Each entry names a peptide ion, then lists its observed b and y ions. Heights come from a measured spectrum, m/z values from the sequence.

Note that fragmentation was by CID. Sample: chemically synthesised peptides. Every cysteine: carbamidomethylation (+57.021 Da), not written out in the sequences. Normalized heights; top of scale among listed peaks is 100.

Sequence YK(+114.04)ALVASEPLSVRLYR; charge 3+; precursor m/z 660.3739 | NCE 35
406.208:6% "b2"
477.246:5% "b3"
502.306:12% "y8 2+"
566.827:1% "y9 2+"
590.330:4% "b4"
610.343:7% "y10 2+"
645.862:13% "y11 2+"
689.398:3% "b5"
695.396:13% "y12 2+"
751.938:17% "y13 2+"
760.435:1% "b6"
787.457:100% "y14 2+"
908.526:2% "y15 2+"
976.510:1% "b8"

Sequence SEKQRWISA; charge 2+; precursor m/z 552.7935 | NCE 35
177.087:8% "y2"
217.082:14% "b2"
290.171:1% "y3"
315.172:2% "b5 2+"
345.177:4% "b3"
380.709:1% "y6 2+"
408.212:6% "b6 2+"
444.756:100% "y7 2+"
464.754:82% "b7 2+"
473.235:26% "b4"
476.250:9% "y4"
508.270:93% "b8 2+"
509.277:9% "y8 2+"
629.337:10% "b5"
632.352:24% "y5"
760.410:44% "y6"
815.416:11% "b6"
888.505:14% "y7"
928.500:20% "b7"

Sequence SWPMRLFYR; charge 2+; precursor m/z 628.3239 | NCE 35
274.119:33% "b2"
338.182:10% "y2"
371.171:2% "b3"
377.722:4% "y5 2+"
386.202:4% "b6 2+"
459.736:2% "b7 2+"
485.251:17% "y3"
491.768:100% "y7 2+"
502.212:2% "b4"
541.268:4% "b8 2+"
584.808:17% "y8 2+"
598.335:62% "y4"
658.313:15% "b5"
754.436:6% "y5"
771.397:8% "b6"
885.476:4% "y6"
918.465:19% "b7"
982.529:31% "y7"
1081.529:67% "b8"

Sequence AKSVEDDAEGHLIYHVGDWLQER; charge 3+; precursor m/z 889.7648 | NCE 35
287.171:1% "b3"
386.240:2% "b4"
408.690:2% "b8 2+"
432.220:4% "y3"
515.282:3% "b5"
545.304:4% "y4"
570.283:16% "y9 2+"
626.794:15% "b12 2+"
630.309:6% "b6"
651.815:29% "y10 2+"
683.336:14% "b13 2+"
708.357:8% "y11 2+"
731.383:41% "y5"
745.336:11% "b7"
764.899:9% "y12 2+"
816.373:7% "b8"
833.428:38% "y13 2+"
846.410:11% "y6"
861.939:19% "y14 2+"
882.931:7% "b16 2+"
903.432:52% "y7"
911.442:3% "b17 2+"
926.460:6% "y15 2+"
945.416:7% "b9"
961.979:29% "y16 2+"
968.955:27% "b18 2+"
1002.437:28% "b10"
1019.492:26% "y17 2+"
1061.995:3% "b19 2+"
1077.006:39% "y18 2+"
1118.537:5% "b20 2+"
1139.559:23% "y9"
1141.527:35% "y19 2+"
1182.566:5% "b21 2+"
1191.062:15% "y20 2+"
1234.578:100% "y21 2+"
1247.088:6% "b22 2+"
1252.580:14% "b12"
1302.623:21% "y10"
1365.664:10% "b13"
1415.707:5% "y11"
1528.728:7% "b14"

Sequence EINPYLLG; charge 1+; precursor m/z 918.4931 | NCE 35
357.177:1% "b3"
465.271:1% "y4"
562.324:27% "y5"
617.293:8% "b5"
676.366:8% "y6"
730.377:74% "b6"
843.461:100% "b7"